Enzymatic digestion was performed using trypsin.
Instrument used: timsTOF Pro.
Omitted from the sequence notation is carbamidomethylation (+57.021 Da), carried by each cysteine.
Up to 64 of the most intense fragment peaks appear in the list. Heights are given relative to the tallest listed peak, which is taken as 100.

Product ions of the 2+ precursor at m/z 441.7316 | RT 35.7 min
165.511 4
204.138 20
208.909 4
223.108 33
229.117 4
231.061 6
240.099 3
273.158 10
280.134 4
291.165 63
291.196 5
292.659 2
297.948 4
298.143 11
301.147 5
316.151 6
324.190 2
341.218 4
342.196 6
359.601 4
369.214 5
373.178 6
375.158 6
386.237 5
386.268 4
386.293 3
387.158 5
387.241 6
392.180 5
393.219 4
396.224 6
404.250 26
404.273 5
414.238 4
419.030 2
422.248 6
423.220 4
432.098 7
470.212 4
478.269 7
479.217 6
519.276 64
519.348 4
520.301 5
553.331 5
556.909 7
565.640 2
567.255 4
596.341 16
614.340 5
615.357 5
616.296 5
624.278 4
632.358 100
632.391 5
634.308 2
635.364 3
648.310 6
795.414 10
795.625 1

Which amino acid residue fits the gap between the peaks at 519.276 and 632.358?
They sit 113.082 apart, and that matches leucine or isoleucine (L/I) (residue mass 113.084).

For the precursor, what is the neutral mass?
881.449 Da [(m/z − 1.00728) × 2].

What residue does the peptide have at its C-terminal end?
K = lysine.

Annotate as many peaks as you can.
y2 +GK = 204.14 | y3 +S = 291.17 | y4 +L = 404.25 | y5 +D = 519.28 | y6 +L = 632.36 | y7 +Y = 795.41 | b4 = 479.22 | y3-18 = 273.16 | y4-18 = 386.24 | y6-18 = 614.34 | a2 = 223.11 | internal-LD = 229.12 | internal-DLS = 316.15 | internal-YLD = 392.18

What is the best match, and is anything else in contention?
SYLDLSGK
Match confidence: 0.99

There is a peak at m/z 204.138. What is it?
You are looking at y2 at m/z 204.138, which corresponds to the last 2 residues (GK), charge 1+.

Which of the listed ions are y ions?
y2, y3, y4, y5, y6 and y7.